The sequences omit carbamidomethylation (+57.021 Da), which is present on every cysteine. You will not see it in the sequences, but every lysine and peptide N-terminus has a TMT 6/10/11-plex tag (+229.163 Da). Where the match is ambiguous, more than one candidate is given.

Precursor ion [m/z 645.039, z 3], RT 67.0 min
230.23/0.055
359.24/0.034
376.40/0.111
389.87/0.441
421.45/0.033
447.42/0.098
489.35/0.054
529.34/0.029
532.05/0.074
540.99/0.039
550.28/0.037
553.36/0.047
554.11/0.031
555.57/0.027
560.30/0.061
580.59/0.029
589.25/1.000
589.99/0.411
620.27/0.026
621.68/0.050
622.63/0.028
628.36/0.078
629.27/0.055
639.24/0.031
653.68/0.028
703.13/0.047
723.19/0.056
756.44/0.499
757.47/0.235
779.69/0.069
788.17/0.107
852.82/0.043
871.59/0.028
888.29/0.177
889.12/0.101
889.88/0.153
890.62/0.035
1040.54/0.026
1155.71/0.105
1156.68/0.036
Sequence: unknown
Precursor neutral mass: 1932.095 Da

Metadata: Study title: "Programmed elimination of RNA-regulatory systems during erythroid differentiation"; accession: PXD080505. The study's record names Homo sapiens and Mus musculus. Experimental condition: material: sorted blood reticulocytes; method: TMT multiplexed, SPS-MS3 with FAIMS; fraction: BPRP fraction 01. Proteins were proteolysed with trypsin. MS2 fragmentation method: CID. Fragment tolerance: 0.5 m/z.